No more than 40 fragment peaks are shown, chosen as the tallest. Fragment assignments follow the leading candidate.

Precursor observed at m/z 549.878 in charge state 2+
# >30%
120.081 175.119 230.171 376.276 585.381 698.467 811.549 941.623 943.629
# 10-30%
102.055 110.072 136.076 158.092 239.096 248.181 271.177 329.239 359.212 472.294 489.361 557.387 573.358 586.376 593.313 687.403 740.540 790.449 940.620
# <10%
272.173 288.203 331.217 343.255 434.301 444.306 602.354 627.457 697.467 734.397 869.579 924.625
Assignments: Imm-E at 102.055, y1-NH3 at 158.092, y1 at 175.119, cleaved tag at 230.171, y2-NH3 at 271.177, y2 at 288.203, a1 at 331.217, b1 at 359.212, a2 at 444.306, b2 at 472.294, a3 at 557.387, b3 at 585.381, y5 at 627.457, b4 at 698.467, y6 at 740.540, b5 at 811.549, b6 at 924.625
Candidate peptides:
* [TMT6plex]-EILLIIR | 0.30
* [TMT6plex]-ELLLLIR | 0.30
* [TMT6plex]-EILILLR | 0.30
These differ only by I and L, which have the same mass.
Measured neutral mass: 1097.741 Da

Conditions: The sample derives from Rattus norvegicus. Experimental condition: material: adenohypophysis; multiplexed conditions: negative control and GnRH (gonadorelin) treated. Peptides were produced with trypsin as the protease. The instrument was Q Exactive HF, and the fragmentation method was HCD.